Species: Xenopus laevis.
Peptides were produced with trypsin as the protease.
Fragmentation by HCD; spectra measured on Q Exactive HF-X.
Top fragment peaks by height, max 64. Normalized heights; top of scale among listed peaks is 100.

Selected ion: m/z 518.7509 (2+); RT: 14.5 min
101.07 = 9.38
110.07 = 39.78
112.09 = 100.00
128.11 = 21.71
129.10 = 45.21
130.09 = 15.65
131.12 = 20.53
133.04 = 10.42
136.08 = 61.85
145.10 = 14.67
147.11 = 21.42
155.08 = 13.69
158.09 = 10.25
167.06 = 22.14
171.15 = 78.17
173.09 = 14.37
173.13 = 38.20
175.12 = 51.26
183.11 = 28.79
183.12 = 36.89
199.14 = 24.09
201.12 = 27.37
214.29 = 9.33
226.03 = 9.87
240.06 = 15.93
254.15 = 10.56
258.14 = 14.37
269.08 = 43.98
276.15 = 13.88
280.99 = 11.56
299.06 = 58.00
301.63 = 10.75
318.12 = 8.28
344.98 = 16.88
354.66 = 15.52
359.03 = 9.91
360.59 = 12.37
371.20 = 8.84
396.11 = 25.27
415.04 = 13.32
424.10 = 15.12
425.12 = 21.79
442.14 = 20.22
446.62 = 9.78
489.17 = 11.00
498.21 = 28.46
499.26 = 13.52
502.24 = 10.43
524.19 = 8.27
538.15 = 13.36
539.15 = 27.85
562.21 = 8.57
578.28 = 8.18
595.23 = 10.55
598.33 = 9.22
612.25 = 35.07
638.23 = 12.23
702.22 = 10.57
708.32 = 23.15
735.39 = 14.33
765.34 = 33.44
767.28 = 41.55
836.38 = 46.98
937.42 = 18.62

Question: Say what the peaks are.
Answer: y1-H2O at 129.10 | y1-NH3 at 130.09 | Imm-Y at 136.08 | y1 at 147.11 | a2 at 173.13 | b2-H2O at 183.11 | b2 at 201.12 | b3-H2O at 254.15 | y6++ at 354.66 | internal PGYED at 562.21 | y6 at 708.32 | y7 at 765.34 | y8 at 836.38 | y9 at 937.42

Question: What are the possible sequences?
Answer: VTAGPGYEDK (prob. 90%) or VTAGPGYDEK (prob. 5%)
These differ by one swap of neighbours.
Likely interfering peptide: VVEAYEQHVQSHK, 3+, precursor 518.59. Ions: b2 at 199.14 | y3 at 371.20 | y4 at 499.26 | y5 at 598.33 | y6 at 735.39